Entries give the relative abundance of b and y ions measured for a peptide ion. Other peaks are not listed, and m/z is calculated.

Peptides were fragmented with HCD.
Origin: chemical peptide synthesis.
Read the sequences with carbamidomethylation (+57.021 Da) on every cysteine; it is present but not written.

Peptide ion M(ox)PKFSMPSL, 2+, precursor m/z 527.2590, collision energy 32
-----
	132.102	703 <y1>
	219.134	246 <y2>
	316.187	904 <y3>
	373.190	106 <b3>
	520.259	133 <b4>
	607.291	238 <b5>
	738.331	1000 <b6>
	922.416	123 <b8>
-----

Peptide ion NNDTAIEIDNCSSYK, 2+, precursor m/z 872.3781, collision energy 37
-----
	147.113	271 <y1>
	229.093	998 <b2>
	310.176	337 <y2>
	344.120	547 <b3>
	397.208	469 <y3>
	445.168	306 <b4>
	484.240	699 <y4>
	516.205	164 <b5>
	644.271	441 <y5>
	758.314	792 <y6>
	873.341	790 <y7>
	986.425	663 <y8>
	1115.467	1000 <y9>
	1228.551	575 <y10>
	1299.589	247 <y11>
	1400.636	61 <y12>
-----

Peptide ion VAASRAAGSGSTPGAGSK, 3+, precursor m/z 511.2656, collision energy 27
-----
	147.113	12 <y1>
	171.113	217 <b2>
	234.145	5 <y2>
	242.150	12 <b3>
	258.642	89 <y6(2+)>
	278.664	7 <b6(2+)>
	291.166	14 <y3>
	309.166	20 <y7(2+)>
	314.182	5 <b7(2+)>
	342.693	7 <b8(2+)>
	362.203	6 <y4>
	386.209	10 <b9(2+)>
	414.720	10 <b10(2+)>
	419.225	17 <y5>
	458.236	13 <b11(2+)>
	508.760	6 <b12(2+)>
	516.278	259 <y6>
	556.320	5 <b6>
	602.307	22 <y14(2+)>
	617.325	49 <y7>
	627.357	19 <b7>
	645.823	94 <y15(2+)>
	681.342	1000 <y16(2+)>
	684.379	23 <b8>
	704.357	21 <y8>
	716.861	667 <y17(2+)>
	761.379	41 <y9>
	771.411	19 <b9>
	828.432	30 <b10>
	848.411	10 <y10>
	905.432	16 <y11>
	915.464	18 <b11>
	1016.512	30 <b12>
-----

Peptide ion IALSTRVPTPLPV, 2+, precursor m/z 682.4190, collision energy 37
-----
	118.086	7 <y1>
	185.128	81 <b2>
	215.139	1000 <y2>
	298.213	11 <b3>
	328.223	7 <y3>
	371.235	6 <b7(2+)>
	385.245	6 <b4>
	425.276	12 <y4>
	642.393	63 <b6>
	741.462	43 <b7>
	878.546	13 <y8>
	939.562	109 <b9>
	979.594	15 <y9>
	1036.615	38 <b10>
	1066.625	59 <y10>
	1149.699	227 <b11>
	1179.710	47 <y11>
	1250.747	19 <y12>
-----

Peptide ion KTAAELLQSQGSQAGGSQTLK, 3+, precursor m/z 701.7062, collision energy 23
-----
	147.113	71 <y1>
	230.150	17 <b2>
	260.197	38 <y2>
	301.187	22 <b3>
	361.245	47 <y3>
	364.221	56 <b7(2+)>
	372.224	38 <b4>
	381.211	27 <y8(2+)>
	428.250	66 <b8(2+)>
	445.241	37 <y9(2+)>
	471.766	63 <b9(2+)>
	488.757	45 <y10(2+)>
	501.267	93 <b5>
	517.267	70 <y11(2+)>
	535.796	46 <b10(2+)>
	564.306	133 <b11(2+)>
	576.335	34 <y5>
	581.297	69 <y12(2+)>
	607.822	94 <b12(2+)>
	614.351	172 <b6>
	624.813	105 <y13(2+)>
	633.357	133 <y6>
	671.852	165 <b13(2+)>
	688.842	109 <y14(2+)>
	690.378	1000 <y7>
	707.370	340 <b14(2+)>
	727.435	229 <b7>
	735.881	35 <b15(2+)>
	745.384	123 <y15(2+)>
	761.415	554 <y8>
	764.392	17 <b16(2+)>
	801.926	29 <y16(2+)>
	855.493	194 <b8>
	871.937	15 <b18(2+)>
	889.474	142 <y9>
	922.461	20 <b19(2+)>
	942.525	55 <b9>
	976.506	79 <y10>
	979.003	15 <b20(2+)>
	1033.527	218 <y11>
	1070.584	68 <b10>
	1127.605	39 <b11>
	1161.586	23 <y12>
	1214.638	45 <b12>
	1248.618	55 <y13>
-----

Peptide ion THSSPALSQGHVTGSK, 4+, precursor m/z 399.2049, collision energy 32
-----
	147.113	318 <y1>
	207.093	52 <b4(2+)>
	234.145	96 <y2>
	239.114	701 <b2>
	255.619	119 <b5(2+)>
	291.166	172 <y3>
	314.674	135 <y6(2+)>
	326.146	205 <b3>
	343.185	135 <y7(2+)>
	392.214	522 <y4>
	407.214	101 <y8(2+)>
	413.178	1000 <b4>
	450.730	481 <y9(2+)>
	491.282	292 <y5>
	581.268	514 <b6>
	628.341	86 <y6>
	685.363	551 <y7>
	813.421	108 <y8>
	900.453	154 <y9>
-----

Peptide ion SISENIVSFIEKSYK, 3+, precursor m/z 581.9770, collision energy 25
-----
	147.113	7 <y1>
	201.123	133 <b2>
	263.155	1 <y4(2+)>
	288.155	12 <b3>
	310.176	4 <y2>
	397.208	11 <y3>
	457.753	5 <y7(2+)>
	501.269	12 <y8(2+)>
	525.303	9 <y4>
	531.241	3 <b5>
	550.803	21 <y9(2+)>
	607.345	12 <y10(2+)>
	644.325	4 <b6>
	654.346	11 <y5>
	664.366	62 <y11(2+)>
	728.888	42 <y12(2+)>
	743.393	1 <b7>
	767.430	14 <y6>
	772.404	1000 <y13(2+)>
	799.409	1 <b14(2+)>
	828.946	9 <y14(2+)>
	914.498	13 <y7>
	1001.530	55 <y8>
	1100.599	44 <y9>
	1213.683	6 <y10>
	1327.726	5 <y11>
-----

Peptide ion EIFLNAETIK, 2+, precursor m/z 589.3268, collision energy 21
-----
	147.113	179 <y1>
	243.134	463 <b2>
	361.245	78 <y3>
	390.202	210 <b3>
	394.729	83 <y7(2+)>
	468.263	703 <y8(2+)>
	490.287	151 <y4>
	561.324	442 <y5>
	675.367	975 <y6>
	688.366	163 <b6>
	788.451	617 <y7>
	935.520	1000 <y8>
-----

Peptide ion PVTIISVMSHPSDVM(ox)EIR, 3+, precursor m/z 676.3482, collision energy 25
-----
	175.119	40 <y1>
	197.128	206 <b2>
	288.203	33 <y2>
	298.176	95 <b3>
	411.260	106 <b4>
	481.734	38 <y8(2+)>
	533.292	36 <b10(2+)>
	659.300	123 <y11(2+)>
	752.350	302 <y13(2+)>
	808.892	344 <y14(2+)>
	865.434	191 <y15(2+)>
	915.958	1000 <y16(2+)>
	962.461	171 <y8>
	965.492	123 <y17(2+)>
-----

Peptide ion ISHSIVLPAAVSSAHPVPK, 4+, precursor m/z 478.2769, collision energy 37
-----
	147.113	395 <y1>
	201.123	148 <b2>
	244.166	1000 <y2>
	338.182	163 <b3>
	343.234	53 <y3>
	387.552	141 <y12(3+)>
	411.727	142 <y8(2+)>
	425.214	355 <b4>
	440.287	264 <y4>
	461.261	118 <y9(2+)>
	496.780	70 <y10(2+)>
	538.298	272 <b5>
	577.346	70 <y5>
	580.825	81 <y12(2+)>
	637.367	458 <b6>
	735.415	114 <y7>
	822.447	427 <y8>
	921.515	77 <y9>
	992.552	93 <y10>
	1063.589	66 <y11>
-----

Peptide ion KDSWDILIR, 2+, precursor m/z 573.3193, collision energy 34
-----
	175.119	623 <y1>
	244.129	384 <b2>
	288.203	154 <y2>
	331.161	114 <b3>
	373.179	3 <b6(2+)>
	401.287	266 <y3>
	408.242	4 <y6(2+)>
	514.371	692 <y4>
	629.398	535 <y5>
	632.267	103 <b5>
	745.352	49 <b6>
	815.477	291 <y6>
	858.436	55 <b7>
	902.509	855 <y7>
	971.520	19 <b8>
	1017.536	1000 <y8>
-----

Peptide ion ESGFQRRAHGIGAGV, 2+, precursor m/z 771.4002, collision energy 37
-----
	118.086	52 <y1>
	175.108	335 <y2>
	246.145	84 <y3>
	274.103	100 <b3>
	303.166	143 <y4>
	416.250	103 <y5>
	473.272	110 <y6>
	535.268	170 <b9(2+)>
	563.779	109 <b10(2+)>
	610.331	323 <y7>
	648.831	86 <b12(2+)>
	663.363	189 <y13(2+)>
	681.368	148 <y8>
	705.331	141 <b6>
	706.879	1000 <y14(2+)>
	712.861	690 <b14(2+)>
	837.469	235 <y9>
	861.433	100 <b7>
-----

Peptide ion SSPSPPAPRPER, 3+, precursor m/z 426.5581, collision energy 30
-----
	175.071	130 <b2>
	175.119	77 <y1>
	401.214	17 <y3>
	411.733	175 <y7(2+)>
	460.259	992 <y8(2+)>
	503.775	479 <y9(2+)>
	552.301	1000 <y10(2+)>
-----